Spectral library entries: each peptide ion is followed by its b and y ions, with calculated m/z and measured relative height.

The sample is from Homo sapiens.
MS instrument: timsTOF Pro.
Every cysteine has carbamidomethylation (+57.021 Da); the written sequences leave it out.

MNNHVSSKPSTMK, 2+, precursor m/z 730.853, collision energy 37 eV
246.0907/552 = b2
278.1533/88 = y2
360.1336/377 = b3
379.2010/202 = y3
497.1925/552 = b4
563.2858/999 = y5
596.2609/482 = b5
683.2930/412 = b6
691.3807/377 = y6
778.4128/105 = y7
865.4448/570 = y8
898.4200/123 = b8
964.5132/193 = y9
1101.5721/175 = y10
1183.5525/96 = b11

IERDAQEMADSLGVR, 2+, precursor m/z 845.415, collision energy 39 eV
399.2350/433 = b3
514.2620/816 = b4
531.3250/549 = y5
717.3890/849 = y7
842.4003/166 = b7
1159.5048/999 = b10
1176.5677/400 = y11
1447.6958/183 = y13
1515.7108/516 = b14

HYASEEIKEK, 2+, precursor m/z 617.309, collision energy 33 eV
276.1554/981 = y2
301.1295/175 = b2
404.2504/754 = y3
517.3344/929 = y4
588.2413/999 = b5
646.3770/911 = y5
717.2839/841 = b6
830.3679/368 = b7
862.4517/175 = y7
933.4888/350 = y8
1096.5521/929 = y9

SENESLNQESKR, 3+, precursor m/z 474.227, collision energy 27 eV
331.1248/406 = b3
390.2459/765 = y3
460.1674/203 = b4
519.2885/874 = y4
545.7780/671 = y9 2+
602.7994/796 = y10 2+
647.3471/999 = y5
761.3900/718 = y6
874.4741/827 = y7
961.5061/702 = y8
1090.5487/343 = y9

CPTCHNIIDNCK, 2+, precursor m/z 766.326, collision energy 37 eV
307.1435/439 = y2
359.1384/318 = b3
421.1864/692 = y3
519.1690/637 = b4
536.2133/867 = y4
649.2974/999 = y5
656.2279/296 = b5
762.3815/494 = y6
770.2709/900 = b6
876.4244/110 = y7
883.3549/110 = b7
996.4390/373 = b8
1013.4833/318 = y8
1111.4659/132 = b9
1274.5616/362 = y10

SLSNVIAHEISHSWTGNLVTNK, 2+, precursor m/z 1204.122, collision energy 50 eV
362.2034/999 = y3
402.1983/380 = b4
461.2718/174 = y4
501.2667/698 = b5
574.3559/761 = y5
614.3508/317 = b6
685.3879/460 = b7
745.4203/824 = y7
822.4468/729 = b8
846.4680/365 = y8
951.4894/967 = b9
1032.5472/365 = y9
1064.5735/555 = b10
1456.7543/174 = y13

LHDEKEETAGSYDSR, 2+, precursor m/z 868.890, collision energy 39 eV
251.1503/999 = b2
262.1510/533 = y2
366.1772/988 = b3
377.1779/766 = y3
495.2198/344 = b4
623.3148/966 = b5
627.2733/477 = y5
684.2947/544 = y6
752.3574/411 = b6
755.3318/344 = y7
856.3795/411 = y8
881.4000/300 = b7
982.4476/255 = b8
985.4221/466 = y9
1053.4847/133 = b9
1110.5062/111 = b10
1114.4647/655 = y10
1197.5382/278 = b11
1242.5597/511 = y11
1360.6016/122 = b12
1371.6023/244 = y12
1475.6285/466 = b13
1486.6293/255 = y13